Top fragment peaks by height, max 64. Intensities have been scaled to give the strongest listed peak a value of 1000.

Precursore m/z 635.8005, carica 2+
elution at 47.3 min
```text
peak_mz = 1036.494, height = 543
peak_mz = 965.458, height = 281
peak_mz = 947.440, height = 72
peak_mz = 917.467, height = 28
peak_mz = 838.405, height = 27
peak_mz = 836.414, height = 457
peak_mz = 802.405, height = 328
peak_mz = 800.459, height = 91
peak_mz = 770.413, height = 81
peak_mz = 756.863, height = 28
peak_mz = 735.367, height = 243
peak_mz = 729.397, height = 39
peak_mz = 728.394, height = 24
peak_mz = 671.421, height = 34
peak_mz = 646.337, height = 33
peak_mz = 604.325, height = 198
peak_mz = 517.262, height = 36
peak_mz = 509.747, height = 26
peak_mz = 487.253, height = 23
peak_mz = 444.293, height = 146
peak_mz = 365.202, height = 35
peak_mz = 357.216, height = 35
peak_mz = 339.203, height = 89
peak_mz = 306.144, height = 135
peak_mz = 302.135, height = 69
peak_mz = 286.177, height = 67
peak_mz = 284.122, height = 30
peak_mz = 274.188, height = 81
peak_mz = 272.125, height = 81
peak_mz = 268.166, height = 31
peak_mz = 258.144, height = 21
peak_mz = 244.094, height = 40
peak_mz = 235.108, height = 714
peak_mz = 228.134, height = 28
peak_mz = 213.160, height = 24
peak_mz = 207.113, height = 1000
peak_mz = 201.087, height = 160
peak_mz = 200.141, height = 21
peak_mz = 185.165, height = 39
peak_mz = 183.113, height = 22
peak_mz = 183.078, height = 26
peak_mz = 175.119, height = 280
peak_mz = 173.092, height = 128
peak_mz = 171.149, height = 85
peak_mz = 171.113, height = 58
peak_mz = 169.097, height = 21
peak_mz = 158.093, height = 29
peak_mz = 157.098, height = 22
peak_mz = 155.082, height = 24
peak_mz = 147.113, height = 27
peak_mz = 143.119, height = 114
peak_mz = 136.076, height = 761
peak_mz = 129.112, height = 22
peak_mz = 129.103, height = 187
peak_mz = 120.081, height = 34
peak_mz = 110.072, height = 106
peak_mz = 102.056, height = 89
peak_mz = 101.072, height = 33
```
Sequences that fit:
  AYAETMC[Carbamidomethyl]GIVR, 0.99
PTMs: carbamidomethylation on C7
Molecular formula: C53H87N15O17S2
Calculated monoisotopic mass: 1269.5846 Da
Precursor error: +1.5 ppm
Cleavages seen: 8 of 10
Source protein: Flavin-dependent thymidylate synthase (thyX, A1B0K1)
Measured neutral mass: 1269.586 Da
Order not fixed by the main ion series: A1-Y2, G8-I9
Ions assigned:
175.119 → y1
274.188 → y2
444.293 → y4
604.325 → y5
735.367 → y6
836.414 → y7
965.458 → y8
1036.494 → y9
235.108 → b2
306.144 → b3
158.093 → y1-17
947.440 → y8-18
509.747 → y9-18^2
207.113 → a2
143.119 → int(GI-28)
171.113 → int(GI)
173.092 → int(AE-28)
183.078 → int(AE-18)
185.165 → int(IV-28)
201.087 → int(AE)
213.160 → int(IV)
284.122 → int(AET-18)
302.135 → int(AET)
102.056 → imm E
136.076 → imm Y

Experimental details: Species sampled: Paracoccus denitrificans PD1222. Sample details: strain: PD1222; material: cells; time: mid-exponential phase; extract: SDS lysate, tryptic peptides (SP3). Proteins were subjected to digestion with trypsin. MS instrument: Q Exactive.